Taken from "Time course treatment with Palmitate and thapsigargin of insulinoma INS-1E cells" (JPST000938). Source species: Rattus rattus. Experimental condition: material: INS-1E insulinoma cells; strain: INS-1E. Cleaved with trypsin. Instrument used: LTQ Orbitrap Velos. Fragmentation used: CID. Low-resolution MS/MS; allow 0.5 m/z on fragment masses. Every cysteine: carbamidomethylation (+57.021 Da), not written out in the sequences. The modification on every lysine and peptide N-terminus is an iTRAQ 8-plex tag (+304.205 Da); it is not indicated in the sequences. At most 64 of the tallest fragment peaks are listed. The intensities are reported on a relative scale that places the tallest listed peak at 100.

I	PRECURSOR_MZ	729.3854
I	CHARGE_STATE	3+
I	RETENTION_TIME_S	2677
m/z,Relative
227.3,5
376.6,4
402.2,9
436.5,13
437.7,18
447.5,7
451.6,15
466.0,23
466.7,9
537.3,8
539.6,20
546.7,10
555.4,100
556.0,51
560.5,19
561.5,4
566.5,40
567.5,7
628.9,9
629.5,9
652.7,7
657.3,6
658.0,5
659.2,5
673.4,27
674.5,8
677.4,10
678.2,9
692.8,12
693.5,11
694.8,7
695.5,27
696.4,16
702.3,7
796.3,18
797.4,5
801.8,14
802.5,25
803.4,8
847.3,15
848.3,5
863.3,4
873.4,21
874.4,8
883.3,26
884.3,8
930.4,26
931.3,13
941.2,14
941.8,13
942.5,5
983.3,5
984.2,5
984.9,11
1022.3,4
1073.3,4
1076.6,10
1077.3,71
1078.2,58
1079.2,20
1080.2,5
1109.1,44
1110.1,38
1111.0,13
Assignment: AALLEAGM(+15.99)PESTEDK
ID confidence: high
Modifications: oxidation on M8 | Theoretical neutral mass: 2185.1398 Da | Bonds covered: 10 of 14 | Order taken from the database: A1-L3, P9-E10, D14-K15
Matched peaks:
566.5 y2
695.5 y3
796.3 y4
883.3 y5
555.4 y7^2
628.9 y8^2
657.3 y9^2
692.8 y10^2
560.5 b3
673.4 b4
802.5 b5
873.4 b6
930.4 b7
466.0 b7^2
1077.3 b8
539.6 b8^2
677.4 y3-H2O
801.8 b13-H2O^2
561.5 b3 iso1
567.5 y2 iso1
674.5 b4 iso1
797.4 y4 iso1
803.4 b5 iso1
874.4 b6 iso1
884.3 y5 iso1
931.3 b7 iso1
1078.2 b8 iso1